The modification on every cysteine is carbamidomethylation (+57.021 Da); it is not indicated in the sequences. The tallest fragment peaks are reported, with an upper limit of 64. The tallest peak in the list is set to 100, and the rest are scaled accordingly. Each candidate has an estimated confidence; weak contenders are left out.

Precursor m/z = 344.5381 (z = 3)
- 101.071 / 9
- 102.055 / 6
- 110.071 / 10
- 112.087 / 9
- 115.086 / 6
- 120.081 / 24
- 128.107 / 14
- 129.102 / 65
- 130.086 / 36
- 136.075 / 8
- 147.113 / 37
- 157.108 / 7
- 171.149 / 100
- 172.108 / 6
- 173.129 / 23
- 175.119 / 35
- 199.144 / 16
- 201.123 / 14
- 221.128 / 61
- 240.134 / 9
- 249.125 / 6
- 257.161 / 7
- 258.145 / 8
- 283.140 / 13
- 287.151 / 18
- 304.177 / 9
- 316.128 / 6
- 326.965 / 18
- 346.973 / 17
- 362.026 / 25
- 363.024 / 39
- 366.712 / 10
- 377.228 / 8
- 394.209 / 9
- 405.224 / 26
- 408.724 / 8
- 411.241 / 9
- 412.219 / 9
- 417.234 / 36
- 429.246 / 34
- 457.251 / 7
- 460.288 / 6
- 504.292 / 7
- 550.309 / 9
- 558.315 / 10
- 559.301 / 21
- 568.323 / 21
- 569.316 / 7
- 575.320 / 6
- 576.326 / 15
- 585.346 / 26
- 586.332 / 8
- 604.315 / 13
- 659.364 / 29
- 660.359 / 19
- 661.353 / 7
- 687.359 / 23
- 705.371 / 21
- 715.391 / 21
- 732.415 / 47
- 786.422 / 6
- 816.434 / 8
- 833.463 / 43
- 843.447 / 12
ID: VVTFRPGQK
Est. probability: 0.99
Could also be: none found
Modified residues: none
Elemental formula: C47H78N14O12
Theoretical neutral mass: 1030.5924 Da
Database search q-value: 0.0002
Source protein: Integration host factor subunit alpha (ihfA, Q9KSN4)
Neutral mass: 1030.592 Da
Order taken from the database: P6-Q8
Fragment matches:
- 101.071 / 9 immonium Q
- 102.055 / 6 unknown
- 110.071 / 10 unknown
- 112.087 / 9 immonium R-NH3
- 115.086 / 6 unknown
- 120.081 / 24 immonium F
- 128.107 / 14 unknown
- 129.102 / 65 y1-H2O
- 130.086 / 36 y1-NH3
- 136.075 / 8 unknown
- 147.113 / 37 y1
- 157.108 / 7 unknown
- 171.149 / 100 a2
- 172.108 / 6 unknown
- 173.129 / 23 internal VT-CO
- 175.119 / 35 unknown
- 199.144 / 16 b2
- 201.123 / 14 internal VT
- 221.128 / 61 internal TF-CO
- 240.134 / 9 unknown
- 249.125 / 6 internal TF
- 257.161 / 7 y2-H2O
- 258.145 / 8 y2-NH3
- 283.140 / 13 internal PGQ
- 287.151 / 18 unknown
- 304.177 / 9 internal FR
- 316.128 / 6 unknown
- 326.965 / 18 unknown
- 346.973 / 17 unknown
- 362.026 / 25 unknown
- 363.024 / 39 unknown
- 366.712 / 10 y6(2+)
- 377.228 / 8 unknown
- 394.209 / 9 unknown
- 405.224 / 26 internal TFR
- 408.724 / 8 y7-NH3(2+)
- 411.241 / 9 unknown
- 412.219 / 9 y4-NH3
- 417.234 / 36 y7(2+)
- 429.246 / 34 y4
- 457.251 / 7 unknown
- 460.288 / 6 unknown
- 504.292 / 7 internal VTFR
- 550.309 / 9 unknown
- 558.315 / 10 unknown
- 559.301 / 21 unknown
- 568.323 / 21 y5-NH3
- 569.316 / 7 unknown
- 575.320 / 6 unknown
- 576.326 / 15 unknown
- 585.346 / 26 y5
- 586.332 / 8 b5-NH3
- 604.315 / 13 unknown
- 659.364 / 29 unknown
- 660.359 / 19 unknown
- 661.353 / 7 unknown
- 687.359 / 23 unknown
- 705.371 / 21 unknown
- 715.391 / 21 y6-NH3
- 732.415 / 47 y6
- 786.422 / 6 unknown
- 816.434 / 8 y7-NH3
- 833.463 / 43 y7
- 843.447 / 12 unknown

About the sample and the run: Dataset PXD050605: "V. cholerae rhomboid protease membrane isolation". The analysed material came from Vibrio cholerae O1 biovar El Tor str. N16961. The sample: strain: N16961; material: membrane fraction; fraction: gel band 10. The proteins had been digested by trypsin. The mass spectrometer was Orbitrap Fusion Lumos.